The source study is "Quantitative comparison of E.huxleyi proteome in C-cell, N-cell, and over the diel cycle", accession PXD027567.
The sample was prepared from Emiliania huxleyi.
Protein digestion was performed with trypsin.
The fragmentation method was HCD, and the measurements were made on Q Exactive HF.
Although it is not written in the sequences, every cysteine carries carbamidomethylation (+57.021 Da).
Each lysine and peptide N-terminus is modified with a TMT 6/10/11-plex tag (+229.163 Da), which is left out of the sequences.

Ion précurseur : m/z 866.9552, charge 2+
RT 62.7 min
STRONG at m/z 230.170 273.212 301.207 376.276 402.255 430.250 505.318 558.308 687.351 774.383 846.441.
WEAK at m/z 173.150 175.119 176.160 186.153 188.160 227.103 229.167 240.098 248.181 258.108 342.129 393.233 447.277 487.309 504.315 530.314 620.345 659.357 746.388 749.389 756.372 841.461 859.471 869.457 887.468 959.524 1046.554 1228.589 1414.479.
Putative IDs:
#1 AEQESLPEDEK, high, 99%
Elemental formula: C68[13C]8H123N15[15N]2O28 | Cleavages seen: 10 of 10 | From protein: SKP1-like protein (EMIHUDRAFT_434598, R1ERE6) | Observed mass: 1731.896 Da | Order not fixed by the main ion series: none
Assigned peaks:
m/z 227.10: internal PE
m/z 230.17: whole tag
m/z 240.10: internal EQ-18
m/z 258.11: internal EQ
m/z 273.21: a1
m/z 301.21: b1
m/z 342.13: internal PED
m/z 376.28: y1
m/z 402.26: a2
m/z 430.25: b2
m/z 487.31: y2-18
m/z 505.32: y2
m/z 530.31: a3
m/z 558.31: b3
m/z 620.35: y3
m/z 659.36: a4
m/z 687.35: b4
m/z 746.39: a5
m/z 749.39: y4
m/z 756.37: b5-18
m/z 774.38: b5
m/z 846.44: y5
m/z 859.47: a6
m/z 869.46: b6-18
m/z 887.47: b6
m/z 959.52: y6
m/z 1046.55: y7
m/z 1228.59: b9